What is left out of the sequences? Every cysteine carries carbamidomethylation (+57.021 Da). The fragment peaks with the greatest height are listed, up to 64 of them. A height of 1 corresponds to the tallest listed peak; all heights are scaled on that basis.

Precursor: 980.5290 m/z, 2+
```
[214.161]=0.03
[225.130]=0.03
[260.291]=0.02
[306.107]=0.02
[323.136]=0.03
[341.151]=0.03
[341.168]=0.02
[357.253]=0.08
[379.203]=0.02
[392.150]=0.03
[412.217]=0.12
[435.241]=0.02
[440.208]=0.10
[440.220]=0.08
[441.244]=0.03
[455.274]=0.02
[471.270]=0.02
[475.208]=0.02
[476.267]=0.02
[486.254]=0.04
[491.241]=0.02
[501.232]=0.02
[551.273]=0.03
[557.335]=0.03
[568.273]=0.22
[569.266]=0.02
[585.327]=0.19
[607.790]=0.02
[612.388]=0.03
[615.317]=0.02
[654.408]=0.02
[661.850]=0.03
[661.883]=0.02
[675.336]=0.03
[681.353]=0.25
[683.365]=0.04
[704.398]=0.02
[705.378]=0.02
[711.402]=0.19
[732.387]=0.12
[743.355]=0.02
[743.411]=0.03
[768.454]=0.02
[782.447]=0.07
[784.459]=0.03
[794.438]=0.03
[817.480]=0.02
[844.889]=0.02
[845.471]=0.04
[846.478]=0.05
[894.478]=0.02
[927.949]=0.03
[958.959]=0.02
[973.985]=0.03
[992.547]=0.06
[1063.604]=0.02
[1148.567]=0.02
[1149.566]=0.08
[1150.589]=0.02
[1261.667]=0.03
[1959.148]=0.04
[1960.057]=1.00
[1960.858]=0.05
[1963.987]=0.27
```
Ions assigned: 357.253 y3, 711.402 y7, 782.447 y8, 794.438 y14 2+, 486.254 b4, 585.327 b5, 732.387 b6, 845.471 b7, 992.547 b8, 704.398 a6, 817.480 a7, 1960.057 prec
Call: KEDLVFIFWAPEGAPLK
P(correct): 0.99
Chemical formula: C96H142N20O24 | Monoisotopic mass: 1959.0506 Da | Mass error: -3.6 ppm | Intensity explained: 45% | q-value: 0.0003 | Observed mass: 1959.043 Da

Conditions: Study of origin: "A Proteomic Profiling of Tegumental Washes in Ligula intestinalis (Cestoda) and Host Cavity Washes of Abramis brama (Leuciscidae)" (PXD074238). Sample conditions: extract: PBS wash with protease inhibitors. The sample was digested using trypsin. The instrument was timsTOF Pro.